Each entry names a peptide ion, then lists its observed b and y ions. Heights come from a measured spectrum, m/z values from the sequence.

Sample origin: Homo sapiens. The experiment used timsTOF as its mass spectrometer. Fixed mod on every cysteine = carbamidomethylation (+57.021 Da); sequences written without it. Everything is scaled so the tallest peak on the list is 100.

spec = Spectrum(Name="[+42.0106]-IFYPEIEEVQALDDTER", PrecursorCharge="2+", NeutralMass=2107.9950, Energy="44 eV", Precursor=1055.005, mz_array=np.array([303.170, 405.209, 466.234, 520.236, 635.263, 692.329, 748.347, 805.413, 819.384, 934.456, 947.443, 1046.511, 1063.498, 1162.567, 1175.554, 1290.625, 1304.596, 1417.681, 1643.776]), intensity_array=np.array([50.0, 67.6, 100.0, 80.1, 76.5, 45.6, 39.7, 44.8, 36.0, 29.4, 79.4, 61.8, 25.7, 27.2, 30.9, 25.7, 38.2, 21.3, 58.8]), ann=["b(2)", "y(3)", "b(3)", "y(4)", "y(5)", "b(5)", "y(6)", "b(6)", "y(7)", "b(7)", "y(8)", "y(9)", "b(8)", "b(9)", "y(10)", "b(10)", "y(11)", "y(12)", "y(14)"])

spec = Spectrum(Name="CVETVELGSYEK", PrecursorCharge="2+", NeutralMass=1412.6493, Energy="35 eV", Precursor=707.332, mz_array=np.array([260.106, 389.149, 439.219, 490.197, 526.251, 583.272, 589.265, 696.356, 718.308, 825.399, 831.392, 924.467, 975.445, 1025.515, 1154.558, 1253.626]), intensity_array=np.array([100.0, 60.7, 46.4, 42.1, 47.9, 41.4, 71.4, 53.6, 58.6, 40.0, 52.1, 31.4, 55.0, 55.0, 40.7, 51.4]), ann=["b(2)", "b(3)", "y(3)", "b(4)", "y(4)", "y(5)", "b(5)", "y(6)", "b(6)", "y(7)", "b(7)", "y(8)", "b(9)", "y(9)", "y(10)", "y(11)"])

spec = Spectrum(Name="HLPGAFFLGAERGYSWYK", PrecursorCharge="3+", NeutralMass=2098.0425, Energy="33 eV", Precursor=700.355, mz_array=np.array([480.240, 506.274, 544.762, 580.280, 623.330, 665.333, 876.431, 924.957, 976.976, 1011.541, 1088.516, 1140.584, 1159.553]), intensity_array=np.array([55.5, 36.0, 39.0, 15.4, 33.1, 26.8, 29.8, 100.0, 26.8, 19.8, 12.9, 28.3, 16.9]), ann=["y(7)++", "b(10)++", "y(8)++", "y(9)++", "b(6)", "y(11)++", "y(15)++", "y(16)++", "b(17)++", "b(10)", "y(8)", "b(11)", "y(9)"])

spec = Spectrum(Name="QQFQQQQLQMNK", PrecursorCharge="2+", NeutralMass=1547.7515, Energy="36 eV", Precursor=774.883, mz_array=np.array([257.124, 261.156, 392.196, 404.193, 520.255, 532.251, 633.339, 660.310, 761.397, 889.456, 916.427, 1017.515, 1145.573, 1157.570, 1288.610, 1292.642]), intensity_array=np.array([55.2, 76.7, 100.0, 49.1, 62.9, 51.7, 86.2, 58.6, 45.7, 46.6, 59.5, 59.5, 32.8, 46.6, 46.6, 49.1]), ann=["b(2)", "y(2)", "y(3)", "b(3)", "y(4)", "b(4)", "y(5)", "b(5)", "y(6)", "y(7)", "b(7)", "y(8)", "y(9)", "b(9)", "b(10)", "y(10)"])